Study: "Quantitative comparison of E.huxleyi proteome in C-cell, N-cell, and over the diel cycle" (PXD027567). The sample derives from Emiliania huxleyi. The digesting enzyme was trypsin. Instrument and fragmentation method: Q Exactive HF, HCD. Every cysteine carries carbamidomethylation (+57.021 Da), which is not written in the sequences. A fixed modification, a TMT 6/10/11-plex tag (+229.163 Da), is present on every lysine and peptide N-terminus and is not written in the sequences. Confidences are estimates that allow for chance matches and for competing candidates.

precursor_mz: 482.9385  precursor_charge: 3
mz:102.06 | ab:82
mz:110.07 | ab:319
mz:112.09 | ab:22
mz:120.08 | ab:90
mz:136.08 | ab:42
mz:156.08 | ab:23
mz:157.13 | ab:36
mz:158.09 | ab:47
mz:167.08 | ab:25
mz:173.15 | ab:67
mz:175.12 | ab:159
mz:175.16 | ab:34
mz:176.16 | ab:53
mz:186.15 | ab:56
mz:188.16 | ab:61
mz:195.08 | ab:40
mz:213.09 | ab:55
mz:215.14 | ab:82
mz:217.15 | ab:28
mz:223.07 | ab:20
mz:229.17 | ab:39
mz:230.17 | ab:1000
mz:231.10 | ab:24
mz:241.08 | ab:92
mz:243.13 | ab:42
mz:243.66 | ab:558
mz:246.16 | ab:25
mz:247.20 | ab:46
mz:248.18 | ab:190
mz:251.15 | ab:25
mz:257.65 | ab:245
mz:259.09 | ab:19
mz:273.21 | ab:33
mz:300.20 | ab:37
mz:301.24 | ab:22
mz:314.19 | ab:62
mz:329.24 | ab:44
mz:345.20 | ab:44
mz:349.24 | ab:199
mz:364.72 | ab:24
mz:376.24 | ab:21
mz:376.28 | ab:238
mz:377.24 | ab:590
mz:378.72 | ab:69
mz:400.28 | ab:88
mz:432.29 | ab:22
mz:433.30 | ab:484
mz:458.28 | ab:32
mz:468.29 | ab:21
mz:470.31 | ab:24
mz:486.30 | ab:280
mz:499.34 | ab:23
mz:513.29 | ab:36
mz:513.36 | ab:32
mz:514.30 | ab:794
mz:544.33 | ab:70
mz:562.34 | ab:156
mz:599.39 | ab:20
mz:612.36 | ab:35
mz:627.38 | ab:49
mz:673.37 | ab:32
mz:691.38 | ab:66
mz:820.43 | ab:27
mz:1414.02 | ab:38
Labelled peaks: 376.28 = y1 +K | 433.30 = y2 +G | 217.15 = y2 2+ | 562.34 = y3 +E | 691.38 = y4 +E | 820.43 = y5 +E | 377.24 = b1 +F | 514.30 = b2 +H | 257.65 = b2 2+ | 627.38 = b3 +L | 314.19 = b3 2+ | 378.72 = b4 2+ +E | 544.33 = y3-H2O | 673.37 = y4-H2O | 349.24 = a1 | 486.30 = a2 | 599.39 = a3 | 215.14 = int LE-CO | 231.10 = int EE-CO | 241.08 = int EE-H2O | 243.13 = int LE | 251.15 = int HL | 259.09 = int EE | 102.06 = E immonium | 110.07 = H immonium | 120.08 = F immonium | 230.17 = cleaved tag
Top candidate: FHLEEEGK
Reliability: confident, 99%
Modified residues: only the fixed ones
Calculated mass: 1445.7920 Da
Share of listed intensity explained: 70%
Bonds covered: 7 of 7
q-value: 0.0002
Neutral mass: 1445.794 Da
Residues the ladder does not order: none